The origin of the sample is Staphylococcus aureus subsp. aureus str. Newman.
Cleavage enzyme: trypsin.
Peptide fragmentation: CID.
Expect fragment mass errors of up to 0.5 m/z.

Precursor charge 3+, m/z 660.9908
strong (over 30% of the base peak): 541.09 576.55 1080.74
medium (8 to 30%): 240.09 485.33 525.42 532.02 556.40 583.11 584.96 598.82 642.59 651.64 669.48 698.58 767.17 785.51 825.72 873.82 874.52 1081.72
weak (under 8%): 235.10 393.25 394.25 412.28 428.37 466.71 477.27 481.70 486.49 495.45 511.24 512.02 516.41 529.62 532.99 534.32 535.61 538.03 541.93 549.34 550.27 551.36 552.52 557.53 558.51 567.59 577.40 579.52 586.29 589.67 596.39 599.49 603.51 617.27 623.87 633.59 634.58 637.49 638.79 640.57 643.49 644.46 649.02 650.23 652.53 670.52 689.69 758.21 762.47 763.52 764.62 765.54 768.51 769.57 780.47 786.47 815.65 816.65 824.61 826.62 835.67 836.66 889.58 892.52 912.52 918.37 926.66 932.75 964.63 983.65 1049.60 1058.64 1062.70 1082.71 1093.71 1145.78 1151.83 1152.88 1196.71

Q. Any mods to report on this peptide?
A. No reportable modification.

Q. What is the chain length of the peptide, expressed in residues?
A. Its length is 17 residues.

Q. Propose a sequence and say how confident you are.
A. AYVDHPQTHFPLNEQGK [almost certain, 99%]

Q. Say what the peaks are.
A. b2 at 235.10 | b9^2 at 525.42 | y15^3 at 583.11 | b5 at 586.29 | b10^2 at 598.82 | y12^2 at 698.58 | y13^2 at 767.17 | y7 at 785.51 | y7+i at 786.47 | b14^2 at 825.72 | y15^2 at 873.82 | b9 at 1049.60